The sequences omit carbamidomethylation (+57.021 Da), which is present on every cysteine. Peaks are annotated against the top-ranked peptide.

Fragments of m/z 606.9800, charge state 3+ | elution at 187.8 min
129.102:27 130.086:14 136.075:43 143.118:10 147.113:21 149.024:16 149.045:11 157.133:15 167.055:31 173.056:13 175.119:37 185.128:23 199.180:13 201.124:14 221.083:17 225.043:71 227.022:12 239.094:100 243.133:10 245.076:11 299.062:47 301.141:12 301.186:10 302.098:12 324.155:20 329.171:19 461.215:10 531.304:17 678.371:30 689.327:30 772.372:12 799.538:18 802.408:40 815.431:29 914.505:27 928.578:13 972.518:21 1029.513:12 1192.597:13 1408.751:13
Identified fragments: 129.102 a2; 136.075 imm. Y; 175.119 y1; 302.098 int(GDE); 531.304 y4; 678.371 y5; 815.431 y6; 914.505 y7; 1029.513 y8; 1192.597 y9
Possible identities:
1) VGDELLYDVHFWIGR: almost certain, 99%
Calculated mass: 1817.9101 Da
Error: +4.4 ppm
Share of listed intensity explained: 27%
Cleavages seen: 7 of 14
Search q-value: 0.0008
Observed mass: 1817.918 Da
Order taken from the database: V1-L6, W12-G14

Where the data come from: Sample: Schistosoma mansoni. Digestion: trypsin.